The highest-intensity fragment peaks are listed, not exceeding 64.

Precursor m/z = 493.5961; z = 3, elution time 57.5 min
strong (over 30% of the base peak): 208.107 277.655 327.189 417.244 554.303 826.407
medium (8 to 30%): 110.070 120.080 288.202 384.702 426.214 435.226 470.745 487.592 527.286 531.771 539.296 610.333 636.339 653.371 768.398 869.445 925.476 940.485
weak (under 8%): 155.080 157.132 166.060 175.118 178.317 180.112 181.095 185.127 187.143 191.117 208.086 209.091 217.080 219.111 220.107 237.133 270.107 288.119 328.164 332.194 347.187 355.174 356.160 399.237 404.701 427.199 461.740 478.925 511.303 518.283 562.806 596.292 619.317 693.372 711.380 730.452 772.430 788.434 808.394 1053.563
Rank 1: unassigned
Observed mass: 1477.766 Da

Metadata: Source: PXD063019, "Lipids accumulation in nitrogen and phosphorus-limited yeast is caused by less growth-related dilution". Species listed for the study: Yarrowia lipolytica and Rhodotorula toruloides. Cryomilled cells lysed in SDS, reduced, NEM-alkylated, methanol-chloroform precipitated, UPS2 spiked, LysC/trypsin digested, medium-pH reverse-phase fractionated into 24 fractions; label-free DDA on nLC-1200 with Orbitrap Fusion Lumos, 90-min gradient. Sample details: strain: IFO0880; material: cells; method: label-free data-dependent acquisition, Orbitrap Fusion Lumos. The peptides come from proteins digested with trypsin. Fragmentation type: HCD.